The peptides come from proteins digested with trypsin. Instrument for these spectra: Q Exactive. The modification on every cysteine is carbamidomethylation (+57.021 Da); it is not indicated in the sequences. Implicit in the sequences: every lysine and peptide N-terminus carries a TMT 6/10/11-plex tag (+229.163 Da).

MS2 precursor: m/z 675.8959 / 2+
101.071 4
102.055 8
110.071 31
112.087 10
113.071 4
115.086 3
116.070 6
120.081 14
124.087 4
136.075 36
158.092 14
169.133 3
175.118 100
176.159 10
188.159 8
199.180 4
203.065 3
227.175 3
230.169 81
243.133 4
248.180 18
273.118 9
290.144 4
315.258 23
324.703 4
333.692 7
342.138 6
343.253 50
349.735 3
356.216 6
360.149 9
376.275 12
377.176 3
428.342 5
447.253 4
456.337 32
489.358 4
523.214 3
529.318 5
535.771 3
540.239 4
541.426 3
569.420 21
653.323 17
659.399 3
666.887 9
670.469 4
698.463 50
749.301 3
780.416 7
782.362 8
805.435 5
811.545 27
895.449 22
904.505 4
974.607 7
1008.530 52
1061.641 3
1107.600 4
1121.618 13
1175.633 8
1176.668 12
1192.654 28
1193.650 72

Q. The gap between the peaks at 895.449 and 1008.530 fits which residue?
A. The gap comes to 113.081. The residue that fits is leucine or isoleucine (L/I), residue mass 113.084.

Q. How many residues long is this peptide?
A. The peptide is 9 residues long.

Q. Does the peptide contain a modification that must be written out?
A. No reportable modification.

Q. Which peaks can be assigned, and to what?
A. 175.118 is y1, 290.144 is y2, 377.176 is y3, 540.239 is y4, 653.323 is y5, 782.362 is y6, 895.449 is y7, 1008.530 is y8, 343.253 is b1, 456.337 is b2, 569.420 is b3, 698.463 is b4, 811.545 is b5, 974.607 is b6, 1061.641 is b7, 1176.668 is b8, 158.092 is y1-NH3, 273.118 is y2-NH3, 360.149 is y3-NH3, 523.214 is y4-NH3, 315.258 is a1, 428.342 is a2, 541.426 is a3, 670.469 is a4, 666.887 is prec-H2O²⁺, 199.180 is internal-II-CO, 203.065 is internal-SD, 227.175 is internal-II, 243.133 is internal-IE, 356.216 is internal-IIE, 102.055 is imm. E, 112.087 is imm. R-NH3, 136.075 is imm. Y, 230.169 is tag ion

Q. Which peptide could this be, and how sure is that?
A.
1. LIIELYSDR | secure, 99%

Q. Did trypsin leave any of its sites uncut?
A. No.